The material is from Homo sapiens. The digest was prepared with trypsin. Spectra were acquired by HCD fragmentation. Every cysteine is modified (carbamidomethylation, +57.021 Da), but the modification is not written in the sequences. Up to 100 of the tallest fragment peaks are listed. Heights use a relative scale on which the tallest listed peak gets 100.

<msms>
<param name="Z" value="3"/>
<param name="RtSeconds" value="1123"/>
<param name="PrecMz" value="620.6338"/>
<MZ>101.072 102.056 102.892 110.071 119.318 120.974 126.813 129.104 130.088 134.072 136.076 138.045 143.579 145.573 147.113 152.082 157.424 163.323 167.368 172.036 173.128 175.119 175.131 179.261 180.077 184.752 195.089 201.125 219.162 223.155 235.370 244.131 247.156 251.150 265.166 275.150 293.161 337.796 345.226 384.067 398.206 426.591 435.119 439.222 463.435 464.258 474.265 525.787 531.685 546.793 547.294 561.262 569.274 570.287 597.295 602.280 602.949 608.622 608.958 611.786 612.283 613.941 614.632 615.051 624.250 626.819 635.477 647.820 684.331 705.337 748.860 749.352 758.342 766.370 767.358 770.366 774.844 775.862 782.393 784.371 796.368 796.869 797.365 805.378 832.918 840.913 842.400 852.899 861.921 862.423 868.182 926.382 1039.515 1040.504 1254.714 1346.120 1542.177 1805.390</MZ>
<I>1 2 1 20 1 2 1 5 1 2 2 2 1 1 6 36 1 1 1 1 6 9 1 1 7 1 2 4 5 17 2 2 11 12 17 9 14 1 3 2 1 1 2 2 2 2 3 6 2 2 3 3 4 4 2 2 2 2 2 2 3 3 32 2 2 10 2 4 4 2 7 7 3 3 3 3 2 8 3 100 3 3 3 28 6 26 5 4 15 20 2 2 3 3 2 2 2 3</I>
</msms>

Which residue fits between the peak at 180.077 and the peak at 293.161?
Difference 113.084, in line with leucine or isoleucine (L/I) (residue mass 113.084).

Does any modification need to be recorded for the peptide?
Yes, the following: acetylation on the N-terminus.

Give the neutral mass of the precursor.
Computed: 1858.880 Da. Method: (m/z − 1.00728) × 3.

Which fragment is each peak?
102.06 -> imm. E, 110.07 -> imm. H, 136.08 -> imm. Y, 152.08 -> a1, 175.12 -> y1, 180.08 -> b1, 265.17 -> a2, 275.15 -> b2-H2O, 293.16 -> b2, 345.23 -> y3, 439.22 -> y7-NH3(2+), 474.27 -> y4, 525.79 -> y8(2+), 614.63 -> precursor-H2O(3+), 626.82 -> y10(2+), 684.33 -> y11(2+), 748.86 -> y12(2+), 749.35 -> y6-NH3, 758.34 -> b12(2+), 766.37 -> y6, 775.86 -> y13-NH3(2+), 784.37 -> y13(2+), 840.91 -> y14(2+)

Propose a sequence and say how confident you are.
(ac)-HIAEDSDRKYEEVAR (confident)